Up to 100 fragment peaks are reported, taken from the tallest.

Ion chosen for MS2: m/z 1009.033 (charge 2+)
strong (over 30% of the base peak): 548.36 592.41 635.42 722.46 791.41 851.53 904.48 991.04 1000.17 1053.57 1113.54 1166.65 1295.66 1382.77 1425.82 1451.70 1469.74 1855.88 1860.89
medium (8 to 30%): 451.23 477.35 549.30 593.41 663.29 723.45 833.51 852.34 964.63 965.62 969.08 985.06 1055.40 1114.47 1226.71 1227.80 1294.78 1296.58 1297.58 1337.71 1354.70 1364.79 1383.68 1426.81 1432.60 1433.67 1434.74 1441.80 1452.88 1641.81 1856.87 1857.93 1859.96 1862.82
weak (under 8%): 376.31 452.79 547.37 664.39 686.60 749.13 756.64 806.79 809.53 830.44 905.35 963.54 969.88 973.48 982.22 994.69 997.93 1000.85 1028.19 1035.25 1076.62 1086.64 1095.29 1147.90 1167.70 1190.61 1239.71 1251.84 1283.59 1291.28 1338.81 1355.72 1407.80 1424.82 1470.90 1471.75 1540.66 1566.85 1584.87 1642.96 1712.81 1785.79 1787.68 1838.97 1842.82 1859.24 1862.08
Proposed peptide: (+304.21)-ATDAQLC(+45.99)LESSPK(+304.21)
ID confidence: secure
Mods: a TMTpro tag on the N-terminus, methylthio (MMTS) blocking on C7 and a TMTpro tag on K13
Calculated mass: 2016.0517 Da
Stretches of unproven order: none
Matched peaks:
- 451.23: y1
- 548.36: y2
- 635.42: y3
- 722.46: y4
- 851.53: y5
- 964.63: y6
- 1113.54: y7
- 1226.71: y8
- 1354.70: y9
- 1425.82: y10
- 1641.81: y12
- 376.31: b1
- 477.35: b2
- 592.41: b3
- 663.29: b4
- 791.41: b5
- 904.48: b6
- 1053.57: b7
- 1166.65: b8
- 1295.66: b9
- 1382.77: b10
- 1469.74: b11
- 1566.85: b12
- 833.51: y5-H2O
- 1337.71: y9-NH3
- 1407.80: y10-H2O
- 1451.70: b11-H2O
- 1000.17: precursor-H2O(2+)
- 549.30: y2 isotope
- 593.41: b3 isotope
- 723.45: y4 isotope
- 852.34: y5 isotope
- 905.35: b6 isotope
- 965.62: y6 isotope
- 1114.47: y7 isotope
- 1167.70: b8 isotope
- 1227.80: y8 isotope
- 1296.58: b9 isotope
- 1338.81: y9-NH3 isotope
- 1355.72: y9 isotope
- 1383.68: b10 isotope
- 1426.81: y10 isotope
- 1452.88: b11-H2O isotope
- 1470.90: b11 isotope
- 1642.96: y12 isotope

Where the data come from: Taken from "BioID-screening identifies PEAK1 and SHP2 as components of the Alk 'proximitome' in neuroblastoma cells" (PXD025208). Derived from Homo sapiens. Digestion of the proteins employed trypsin. The peptide ions were fragmented by CID; the mass spectrometer was Orbitrap Fusion Lumos. Low-resolution MS/MS; allow 0.5 m/z on fragment masses.